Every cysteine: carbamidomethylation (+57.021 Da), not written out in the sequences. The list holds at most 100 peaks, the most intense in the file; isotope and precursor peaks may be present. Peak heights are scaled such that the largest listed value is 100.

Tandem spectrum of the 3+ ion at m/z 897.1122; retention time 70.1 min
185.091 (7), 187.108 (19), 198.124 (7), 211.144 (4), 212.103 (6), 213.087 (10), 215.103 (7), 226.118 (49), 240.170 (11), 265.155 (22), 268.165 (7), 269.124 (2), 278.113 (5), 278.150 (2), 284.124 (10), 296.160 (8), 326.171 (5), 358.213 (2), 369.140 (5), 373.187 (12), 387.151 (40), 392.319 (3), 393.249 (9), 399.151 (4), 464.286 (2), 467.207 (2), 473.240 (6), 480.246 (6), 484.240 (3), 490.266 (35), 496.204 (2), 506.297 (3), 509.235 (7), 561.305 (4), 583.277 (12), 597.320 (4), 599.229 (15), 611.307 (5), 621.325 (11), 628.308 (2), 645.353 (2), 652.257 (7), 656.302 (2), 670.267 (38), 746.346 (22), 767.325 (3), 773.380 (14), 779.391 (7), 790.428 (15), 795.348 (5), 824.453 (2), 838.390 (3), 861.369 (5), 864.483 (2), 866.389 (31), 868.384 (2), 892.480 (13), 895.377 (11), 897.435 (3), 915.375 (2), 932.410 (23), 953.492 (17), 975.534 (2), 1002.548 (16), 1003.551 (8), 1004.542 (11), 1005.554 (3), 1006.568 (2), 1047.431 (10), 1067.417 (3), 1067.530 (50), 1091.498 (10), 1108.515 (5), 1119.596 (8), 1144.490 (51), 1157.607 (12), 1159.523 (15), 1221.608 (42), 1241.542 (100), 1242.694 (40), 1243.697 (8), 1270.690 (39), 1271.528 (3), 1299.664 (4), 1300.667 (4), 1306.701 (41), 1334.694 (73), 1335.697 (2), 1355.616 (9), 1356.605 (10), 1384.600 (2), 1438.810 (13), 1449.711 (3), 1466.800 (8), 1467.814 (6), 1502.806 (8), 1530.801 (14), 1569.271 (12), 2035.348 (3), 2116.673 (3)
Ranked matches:
#1 YM[Oxidation]RPLLYNPGIPVPSSDPDAPQFV - very likely, 90%
Modifications: oxidation on M2
Matched intensity: 41%
Cleavages seen: 11 of 23
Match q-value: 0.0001
Source protein: Transmembrane protein (A0A3Q0KRF7)
Position in protein: 75-98
Species: Schistosoma mansoni
Order not shown by the fragments: Y1-R3, P4-L6, P9-G10, P12-V13, P14-D17, P18-D19, P21-Q22, F23-V24
Marked peaks:
265.16: y2
490.27: y4
561.31: y5
773.38: y7
1159.52: y11
467.21: b3
790.43: b6
953.49: b7
1067.53: b8
1221.61: b10
611.31: b10++
1334.69: b11
1530.80: b13
473.24: y4-NH3
1157.61: b10-CH4SO
1270.69: b11-CH4SO
1306.70: a11
268.17: internal PGI
269.12: internal NPG
284.12: internal PDA
373.19: internal PQF
387.15: internal PSSD
399.15: internal DPDA
464.29: internal PGIPV
509.24: internal PDAPQ
599.23: internal PSSDPD
656.30: internal PDAPQF
1335.70: b11 13C
Likely interfering peptide: DVDPPTPLDSALLNPPDADYSYSAR (3+), giving b2 215.10, y6 746.35, y7 861.37, y8 932.41, y9 1047.43, b11 1108.52, y10 1144.49, y11 1241.54

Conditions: This one is from Schistosoma mansoni. Conditions of this sample: material: esophageal fragment; time: adult, 45 days after mouse infection. Enzyme: trypsin.